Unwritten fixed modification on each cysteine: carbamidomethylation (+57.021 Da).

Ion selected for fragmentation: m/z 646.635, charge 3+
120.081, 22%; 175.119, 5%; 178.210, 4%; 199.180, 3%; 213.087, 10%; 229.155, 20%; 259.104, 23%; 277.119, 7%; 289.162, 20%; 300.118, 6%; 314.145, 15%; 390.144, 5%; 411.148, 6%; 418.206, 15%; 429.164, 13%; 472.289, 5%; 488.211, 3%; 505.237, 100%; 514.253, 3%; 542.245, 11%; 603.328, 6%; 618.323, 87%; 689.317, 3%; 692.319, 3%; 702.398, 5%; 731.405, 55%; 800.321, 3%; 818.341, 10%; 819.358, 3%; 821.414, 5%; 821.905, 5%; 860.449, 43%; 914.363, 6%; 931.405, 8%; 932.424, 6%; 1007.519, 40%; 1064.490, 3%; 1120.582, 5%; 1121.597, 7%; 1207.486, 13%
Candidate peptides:
1. GSNMPDSELFELISENR (0.99)
Modifications: none
Formula: C81H128N22O31S
Fragment matches: 120.081 (Imm-F); 175.119 (y1+); 213.087 (int PD); 259.104 (b3+); 277.119 (int FE); 289.162 (y2+); 300.118 (int PDS); 390.144 (b4+); 418.206 (y3+); 429.164 (int PDSE); 488.211 (y4-NH3+); 505.237 (y4+); 542.245 (int PDSEL); 618.323 (y5+); 689.317 (int PDSELF); 731.405 (y6+); 860.449 (y7+); 914.363 (b9-NH3+); 932.424 (y16-NH3++); 1007.519 (y8+); 1207.486 (b11+)

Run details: Organisms in this study: Spodoptera frugiperda and Trichoplusia ni. Sample conditions: strain: High Five; material: cells; extract: tryptic peptides, high pH reversed-phase prefractionated; method: MaxQuant Andromeda peak list, HCD FTMS. Proteins were cut into peptides with trypsin. Fragment peaks have been charge-reduced to 1+ wherever their charge could be determined.